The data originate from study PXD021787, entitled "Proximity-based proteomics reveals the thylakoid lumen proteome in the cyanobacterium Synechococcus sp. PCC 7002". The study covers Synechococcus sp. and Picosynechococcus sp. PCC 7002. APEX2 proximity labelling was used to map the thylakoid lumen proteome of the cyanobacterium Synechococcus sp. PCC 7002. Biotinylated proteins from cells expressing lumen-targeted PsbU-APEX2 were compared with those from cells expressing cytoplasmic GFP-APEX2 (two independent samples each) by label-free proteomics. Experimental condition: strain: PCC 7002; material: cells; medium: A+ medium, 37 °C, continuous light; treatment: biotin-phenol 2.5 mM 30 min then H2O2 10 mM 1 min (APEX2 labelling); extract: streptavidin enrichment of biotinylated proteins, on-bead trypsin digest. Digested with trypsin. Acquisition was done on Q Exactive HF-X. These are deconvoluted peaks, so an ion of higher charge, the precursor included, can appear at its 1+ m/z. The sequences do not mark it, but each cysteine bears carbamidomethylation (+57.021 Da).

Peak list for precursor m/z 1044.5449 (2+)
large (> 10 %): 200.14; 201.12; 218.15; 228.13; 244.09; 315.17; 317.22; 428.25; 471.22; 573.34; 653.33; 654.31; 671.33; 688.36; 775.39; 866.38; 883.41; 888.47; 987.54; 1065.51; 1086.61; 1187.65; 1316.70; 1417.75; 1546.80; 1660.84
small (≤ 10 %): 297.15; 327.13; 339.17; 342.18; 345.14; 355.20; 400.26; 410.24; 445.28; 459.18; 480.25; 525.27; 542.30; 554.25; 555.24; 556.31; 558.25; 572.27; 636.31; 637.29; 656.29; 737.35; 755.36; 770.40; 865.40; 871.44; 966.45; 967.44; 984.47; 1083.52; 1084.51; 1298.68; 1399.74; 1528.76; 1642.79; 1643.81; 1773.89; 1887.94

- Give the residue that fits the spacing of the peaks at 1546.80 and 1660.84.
  They sit 114.04 apart, and that matches asparagine (N) (residue mass 114.04).

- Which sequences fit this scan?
  TVNLNETETVVLSDQQVAK (0.99)

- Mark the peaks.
  200.14 [y2-H2O] | 201.12 [b2] | 218.15 [y2] | 228.13 [NL internal] | 244.09 [NE internal] | 297.15 [b3-H2O] | 315.17 [b3] | 317.22 [y3] | 327.13 [NET-H2O internal] | 342.18 [NLN internal] | 345.14 [NET internal] | 400.26 [a4] | 410.24 [b4-H2O] | 428.25 [b4] | 445.28 [y4] | 459.18 [SDQQ internal] | 471.22 [NLNE internal] | 525.27 [b5-NH3] | 542.30 [b5] | 556.31 [y5-NH3] | 573.34 [y5] | 653.33 [b6-H2O] | 654.31 [b6-NH3] | 671.33 [b6] | 688.36 [y6] | 755.36 [b7-NH3] | 775.39 [y7] | 871.44 [y8-NH3] | 883.41 [b8-H2O] | 888.47 [y8] | 984.47 [b9-H2O] | 987.54 [y9] | 1083.52 [b10-H2O] | 1084.51 [b10-NH3] | 1086.61 [y10] | 1187.65 [y11] | 1298.68 [y12-H2O] | 1316.70 [y12] | 1399.74 [y13-H2O] | 1417.75 [y13] | 1528.76 [y14-H2O] | 1546.80 [y14] | 1643.81 [b15] | 1660.84 [y15] | 1773.89 [y16] | 1887.94 [y17]

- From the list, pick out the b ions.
  b2, b3, b4, b5, b6 and b15.